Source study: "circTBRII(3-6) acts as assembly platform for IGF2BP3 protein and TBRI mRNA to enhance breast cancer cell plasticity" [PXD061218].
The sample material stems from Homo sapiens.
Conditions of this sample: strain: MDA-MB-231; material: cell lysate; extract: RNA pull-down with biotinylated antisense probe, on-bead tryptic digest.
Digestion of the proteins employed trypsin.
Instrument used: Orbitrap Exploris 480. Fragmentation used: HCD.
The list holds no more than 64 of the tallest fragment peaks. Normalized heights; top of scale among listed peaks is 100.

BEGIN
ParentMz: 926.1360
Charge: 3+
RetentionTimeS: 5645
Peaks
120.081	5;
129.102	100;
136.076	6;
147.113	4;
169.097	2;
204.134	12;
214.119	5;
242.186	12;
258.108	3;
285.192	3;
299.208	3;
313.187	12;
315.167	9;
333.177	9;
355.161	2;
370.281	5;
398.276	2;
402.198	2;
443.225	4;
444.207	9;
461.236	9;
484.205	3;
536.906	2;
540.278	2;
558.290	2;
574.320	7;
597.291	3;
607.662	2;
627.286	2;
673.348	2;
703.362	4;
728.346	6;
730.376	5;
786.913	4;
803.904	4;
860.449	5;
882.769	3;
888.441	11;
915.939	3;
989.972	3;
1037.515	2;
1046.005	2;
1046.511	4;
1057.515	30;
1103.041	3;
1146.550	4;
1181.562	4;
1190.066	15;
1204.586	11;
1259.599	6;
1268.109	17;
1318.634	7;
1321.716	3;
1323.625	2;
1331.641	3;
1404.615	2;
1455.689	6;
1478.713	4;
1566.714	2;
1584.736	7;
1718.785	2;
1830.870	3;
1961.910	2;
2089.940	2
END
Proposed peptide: IKGVSSNLFFVEHNFPEQEIQEGK
Chance of being right: 99%
Mods: none
Intensity explained: 84%
Cleavages seen: 19 of 23
From protein: NFX1-type zinc finger-containing protein 1 (ZNFX1, Q9P2E3)
Organism: Homo sapiens
Stretches of unproven order: L8-F9, F10-V11, P16-Q18
Identified fragments:
y1 147.11
y2 204.13
y3 333.18
y4 461.24
y5 574.32
y6 703.36
y9 1057.52
y10 1204.59
y11 1318.63
y12 1455.69
y12(2+) 728.35
y13 1584.74
y15 1830.87
y15(2+) 915.94
y17(2+) 1046.01
y18(2+) 1103.04
y19(2+) 1146.55
y20(2+) 1190.07
y22(2+) 1268.11
y23(3+) 888.44
b2 242.19
b3 299.21
b4 398.28
b12 1321.72
b14(2+) 786.91
b15(2+) 860.45
b18(2+) 1037.52
y1-H2O 129.10
y3-H2O 315.17
y4-H2O 443.23
y4-NH3 444.21
y13-H2O 1566.71
y20-NH3(2+) 1181.56
y22-NH3(2+) 1259.60
a4 370.28
internal-EQ 258.11
internal-KGV 285.19
internal-PEQ 355.16
internal-SSNL 402.20
internal-PEQE 484.21
internal-PEQEI 597.29
imm F 120.08
y17(2+) 13C 1046.51